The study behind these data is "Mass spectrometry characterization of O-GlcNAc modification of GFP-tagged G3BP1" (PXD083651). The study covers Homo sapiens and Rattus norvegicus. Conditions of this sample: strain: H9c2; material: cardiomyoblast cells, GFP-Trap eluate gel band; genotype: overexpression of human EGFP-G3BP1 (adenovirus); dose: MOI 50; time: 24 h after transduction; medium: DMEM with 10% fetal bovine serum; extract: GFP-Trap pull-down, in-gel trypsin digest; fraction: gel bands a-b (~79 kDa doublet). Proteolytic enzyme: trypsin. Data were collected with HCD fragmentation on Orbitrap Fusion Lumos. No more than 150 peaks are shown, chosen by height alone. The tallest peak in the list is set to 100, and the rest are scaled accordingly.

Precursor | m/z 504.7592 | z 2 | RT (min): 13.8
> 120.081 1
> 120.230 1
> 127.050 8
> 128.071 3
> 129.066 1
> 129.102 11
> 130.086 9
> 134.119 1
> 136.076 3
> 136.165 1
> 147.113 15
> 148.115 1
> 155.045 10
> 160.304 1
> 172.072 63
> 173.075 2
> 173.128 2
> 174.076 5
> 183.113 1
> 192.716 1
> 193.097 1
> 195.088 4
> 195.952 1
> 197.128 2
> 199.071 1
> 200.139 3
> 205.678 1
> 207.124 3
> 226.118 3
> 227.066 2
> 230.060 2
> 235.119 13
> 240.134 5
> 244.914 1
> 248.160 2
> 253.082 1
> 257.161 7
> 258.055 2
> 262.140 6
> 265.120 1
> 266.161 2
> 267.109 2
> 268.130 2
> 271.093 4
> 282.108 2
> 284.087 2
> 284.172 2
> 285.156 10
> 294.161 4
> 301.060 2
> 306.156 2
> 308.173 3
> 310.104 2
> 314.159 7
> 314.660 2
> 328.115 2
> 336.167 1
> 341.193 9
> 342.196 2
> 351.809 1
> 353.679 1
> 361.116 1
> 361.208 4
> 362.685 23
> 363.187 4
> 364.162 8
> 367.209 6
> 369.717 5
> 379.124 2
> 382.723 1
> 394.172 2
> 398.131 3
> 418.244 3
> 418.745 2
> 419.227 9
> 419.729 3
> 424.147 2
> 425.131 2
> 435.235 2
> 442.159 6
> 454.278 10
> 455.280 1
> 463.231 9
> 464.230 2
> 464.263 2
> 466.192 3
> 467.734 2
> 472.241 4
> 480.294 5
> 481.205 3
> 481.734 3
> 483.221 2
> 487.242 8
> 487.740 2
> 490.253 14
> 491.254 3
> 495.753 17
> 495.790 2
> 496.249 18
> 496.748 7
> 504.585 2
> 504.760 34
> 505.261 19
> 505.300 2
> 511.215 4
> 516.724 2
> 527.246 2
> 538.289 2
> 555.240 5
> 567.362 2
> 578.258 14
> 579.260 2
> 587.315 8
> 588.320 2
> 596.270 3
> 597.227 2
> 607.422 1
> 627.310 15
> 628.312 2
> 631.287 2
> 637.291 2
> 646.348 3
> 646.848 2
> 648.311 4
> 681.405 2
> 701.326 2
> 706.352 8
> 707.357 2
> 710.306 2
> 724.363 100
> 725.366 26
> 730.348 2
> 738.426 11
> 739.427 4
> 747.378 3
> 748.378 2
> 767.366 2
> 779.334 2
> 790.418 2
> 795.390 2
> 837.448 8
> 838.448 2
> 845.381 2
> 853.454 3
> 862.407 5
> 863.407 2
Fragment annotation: 129.102 [y(1)-H2O], 130.086 [y(1)-NH3], 147.113 [y(1)], 148.115 [y(1) 13C], 155.045 [b(2)-NH3], 172.072 [b(2)], 173.075 [b(2) 13C], 207.124 [internal PH-CO], 235.119 [internal PH], 257.161 [a(3)], 262.140 [y(2)], 267.109 [internal HE], 268.130 [b(3)-NH3], 285.156 [b(3)], 314.159 [y(5)^2+], 314.660 [y(5)^2+ 13C], 353.679 [y(6)-H2O^2+], 361.208 [y(3)], 362.685 [y(6)^2+], 363.187 [y(6)^2+ 13C], 364.162 [internal PHE], 419.227 [y(7)^2+], 419.729 [y(7)^2+ 13C], 463.231 [internal PHEV], 467.734 [y(8)-NH3^2+], 472.241 [y(4)-H2O], 481.205 [internal HEVD], 490.253 [y(4)], 491.254 [y(4) 13C], 495.753 [p-H2O^2+], 496.249 [p-NH3^2+], 496.748 [p-NH3^2+ 13C], 504.760 [p^2+], 505.261 [p^2+ 13C], 578.258 [internal PHEVD], 579.260 [internal PHEVD 13C], 627.310 [y(5)], 628.312 [y(5) 13C], 631.287 [b(6)-NH3], 648.311 [b(6)], 706.352 [y(6)-H2O], 707.357 [y(6)-H2O 13C], 724.363 [y(6)], 725.366 [y(6) 13C], 730.348 [b(7)-NH3], 747.378 [b(7)], 748.378 [b(7) 13C], 837.448 [y(7)], 838.448 [y(7) 13C], 845.381 [b(8)-NH3], 862.407 [b(8)], 863.407 [b(8) 13C]
Proposed peptide: GNLPHEVDK
Assignment confidence: 99%
Other contenders: none
Calculated mass: 1007.5036 Da | Bonds covered: 7 of 8 | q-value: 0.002 | Neutral mass: 1007.504 Da